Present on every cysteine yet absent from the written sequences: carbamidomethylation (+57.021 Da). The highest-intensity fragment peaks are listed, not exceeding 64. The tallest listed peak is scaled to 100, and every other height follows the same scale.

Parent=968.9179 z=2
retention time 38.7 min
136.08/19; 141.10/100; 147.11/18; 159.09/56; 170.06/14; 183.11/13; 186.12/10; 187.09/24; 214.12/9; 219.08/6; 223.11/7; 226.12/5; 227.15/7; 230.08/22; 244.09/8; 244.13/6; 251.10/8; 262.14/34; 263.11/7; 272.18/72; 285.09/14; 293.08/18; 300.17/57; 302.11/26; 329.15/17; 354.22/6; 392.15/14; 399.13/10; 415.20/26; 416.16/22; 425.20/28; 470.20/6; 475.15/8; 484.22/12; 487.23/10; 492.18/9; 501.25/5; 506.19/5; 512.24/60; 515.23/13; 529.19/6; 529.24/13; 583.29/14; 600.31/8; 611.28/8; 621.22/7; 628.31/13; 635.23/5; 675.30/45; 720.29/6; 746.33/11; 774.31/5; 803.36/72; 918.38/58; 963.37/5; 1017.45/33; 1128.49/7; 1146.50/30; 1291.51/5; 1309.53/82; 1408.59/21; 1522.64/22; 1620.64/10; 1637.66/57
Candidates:
1. IWDNVM[+31.9898]EVDGAYSYDK, 0.90
PTMs: dioxidation on M6; Calculated mass: 1935.8197 Da; Precursor error: +0.8 ppm; Explained intensity: 80%; Protein: Extracellular solute-binding protein family 1 (Cthe_1020, A3DE73); Protein positions: 423-438; Taxon: Acetivibrio thermocellus; Neutral mass: 1935.821 Da; Order not shown by the fragments: I1-W2
Marked peaks:
136.08/19 immonium Y; 141.10/100 ?; 147.11/18 y1; 159.09/56 immonium W; 170.06/14 ?; 183.11/13 ?; 186.12/10 NV-CO internal; 187.09/24 ?; 214.12/9 NV internal; 219.08/6 ?; 223.11/7 YS-CO internal; 226.12/5 ?; 227.15/7 ?; 230.08/22 DN internal; 244.09/8 DGA internal; 244.13/6 y2-H2O; 251.10/8 YS internal; 262.14/34 y2; 263.11/7 VM[+31.9898] internal; 272.18/72 a2; 285.09/14 ?; 293.08/18 M[+31.9898]E internal; 300.17/57 b2; 302.11/26 WD internal; 329.15/17 DNV internal; 354.22/6 ?; 392.15/14 VM[+31.9898]E internal; 399.13/10 ?; 415.20/26 b3; 416.16/22 WDN internal; 425.20/28 y3; 470.20/6 ?; 475.15/8 ?; 484.22/12 ?; 487.23/10 ?; 492.18/9 DNVM[+31.9898] internal; 501.25/5 a4; 506.19/5 NVM[+31.9898]E internal; 512.24/60 y4; 515.23/13 WDNV internal; 529.19/6 YSYD internal; 529.24/13 b4; 583.29/14 ?; 600.31/8 a5; 611.28/8 b5-NH3; 621.22/7 ?; 628.31/13 b5; 635.23/5 ?; 675.30/45 y5; 720.29/6 ?; 746.33/11 y6; 774.31/5 b6-NH3; 803.36/72 y7; 918.38/58 y8; 963.37/5 ?; 1017.45/33 y9; 1128.49/7 y10-H2O; 1146.50/30 y10; 1291.51/5 y11-H2O; 1309.53/82 y11; 1408.59/21 y12; 1522.64/22 y13; 1620.64/10 y14-NH3; 1637.66/57 y14

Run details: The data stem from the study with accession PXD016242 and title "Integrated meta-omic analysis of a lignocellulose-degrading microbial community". The sample: organism: SEM1b microbial consortium (Ruminiclostridium thermocellum, Coprothermobacter proteolyticus, Methanothermobacter thermautotrophicus and others); material: cells from culture; medium: spruce cellulose medium; time: 23 h. Enzyme used for proteolysis: trypsin. Data were collected with HCD fragmentation on Q Exactive.